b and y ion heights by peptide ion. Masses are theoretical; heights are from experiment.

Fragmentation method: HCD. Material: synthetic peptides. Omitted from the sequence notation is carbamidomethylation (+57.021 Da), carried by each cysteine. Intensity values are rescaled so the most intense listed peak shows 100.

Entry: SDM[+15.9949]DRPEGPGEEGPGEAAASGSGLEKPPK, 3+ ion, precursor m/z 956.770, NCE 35
147.113 5 y1
203.066 4 b2
244.166 25 y2
341.218 100 y3
456.761 3 y9^2
469.313 16 y4
500.277 4 y10^2
529.714 4 b10^2
535.796 5 y11^2
594.235 4 b11^2
598.356 5 y5
606.833 6 y13^2
621.230 24 b5
687.267 7 b13^2
735.794 4 b14^2
748.391 13 y16^2
764.304 8 b15^2
768.461 9 y7
776.902 6 y17^2
828.826 11 b16^2
847.325 24 b7
855.493 6 y8
864.344 10 b17^2
904.346 19 b8
912.515 19 y9
999.547 32 y10
1058.421 9 b10
1070.584 31 y11
1141.621 24 y12
1187.463 15 b11
1212.658 22 y13
1316.506 23 b12
1341.701 5 y14
1373.527 31 b13
1398.722 5 y15
1495.775 5 y16

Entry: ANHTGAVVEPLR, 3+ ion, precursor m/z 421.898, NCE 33
175.119 47 y1
193.132 6 y3^2
288.203 8 y2
323.146 8 b3
385.256 100 y3
424.194 7 b4
481.215 8 b5
514.298 48 y4
552.253 45 b6
613.367 39 y5
651.321 46 b7
750.389 9 b8

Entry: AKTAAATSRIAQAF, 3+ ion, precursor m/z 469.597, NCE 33
166.086 100 y1
200.139 31 b2
237.123 20 y2
257.653 1 b6^2
301.187 8 b3
308.177 1 b7^2
365.182 1 y3
372.224 6 b4
396.722 17 y7^2
429.743 9 b9^2
443.261 6 b5
486.285 8 b10^2
514.298 4 b6
521.804 12 b11^2
585.833 12 b12^2
604.325 5 y12^2
615.346 1 b7
621.352 3 b13^2
705.404 1 y6
792.436 2 y7
858.479 1 b9
893.484 1 y8
964.521 1 y9
1035.558 1 y10
1170.659 1 b12

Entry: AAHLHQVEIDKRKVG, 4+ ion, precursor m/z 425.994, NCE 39
143.081 13 b2
175.108 11 y2
265.645 6 b5^2
280.140 60 b3
294.203 100 y5^2
303.203 10 y3
329.675 31 b6^2
351.716 11 y6^2
379.209 27 b7^2
393.224 19 b4
408.259 16 y7^2
436.918 9 y11^3
459.304 28 y4
472.780 15 y8^2
520.299 7 y13^3
522.314 12 y9^2
530.283 22 b5
586.343 11 y10^2
587.399 98 y5
654.873 7 y11^2
658.342 13 b6
702.426 53 y6
815.510 19 y7
944.552 28 y8
1043.621 14 y9
1171.679 5 y10

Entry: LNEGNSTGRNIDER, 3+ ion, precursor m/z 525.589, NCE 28
175.119 3 y1
228.134 19 b2
304.162 16 y2
357.177 4 b3
401.712 1 y6^2
414.198 1 b4
419.188 2 y3
430.223 5 y7^2
480.746 8 y8^2
522.247 1 b10^2
524.263 16 y9^2
532.273 1 y4
581.284 14 y10^2
609.795 54 y11^2
636.302 1 b12^2
646.315 1 y5
674.316 100 y12^2
731.337 79 y13^2

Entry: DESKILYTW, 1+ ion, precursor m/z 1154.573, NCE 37
245.077 80 b2
306.145 21 y2
332.109 26 b3
460.204 18 b4
573.288 100 b5
686.372 16 b6

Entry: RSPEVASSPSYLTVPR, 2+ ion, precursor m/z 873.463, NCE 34
175.119 88 y1
244.140 45 b2
272.172 64 y2
341.193 18 b3
371.240 19 y3
470.236 34 b4
814.405 36 b8
932.520 43 y8
998.490 43 b10
1019.552 33 y9
1106.584 26 y10
1161.553 39 b11
1177.621 40 y11
1274.638 22 b12
1276.690 52 y12
1375.685 17 b13
1474.754 36 b14
1502.785 100 y14
1589.817 62 y15

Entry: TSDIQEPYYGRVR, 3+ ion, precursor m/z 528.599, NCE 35
175.119 100 y1
189.087 31 b2
304.114 32 b3
417.198 7 b4
455.748 86 y7^2
520.270 55 y8^2
584.299 77 y9^2
640.841 68 y10^2
698.354 81 y11^2
741.870 50 y12^2
910.489 13 y7

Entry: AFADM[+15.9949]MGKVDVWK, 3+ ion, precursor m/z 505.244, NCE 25
147.113 4 y1
219.113 14 b2
290.150 1 b3
333.192 3 y2
405.177 1 b4
416.240 1 y7^2
432.261 2 y3
481.760 1 y8^2
547.287 1 y4
555.278 6 y9^2
612.791 14 y10^2
646.356 2 y5
648.310 100 y11^2
721.844 15 y12^2
774.451 1 y6
831.472 3 y7
962.513 2 y8

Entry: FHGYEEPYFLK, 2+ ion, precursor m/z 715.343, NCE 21
147.113 6 y1
260.197 7 y2
285.135 100 b2
342.156 10 b3
407.265 3 y3
505.219 7 b4
512.214 1 b8^2
570.329 1 y4
585.748 5 b9^2
634.262 6 b5
641.809 50 y10^2
667.381 14 y5
763.305 11 b6
796.424 7 y6
925.467 9 y7
1023.421 4 b8
1088.530 7 y8
1145.551 88 y9
1170.489 8 b9
1283.573 6 b10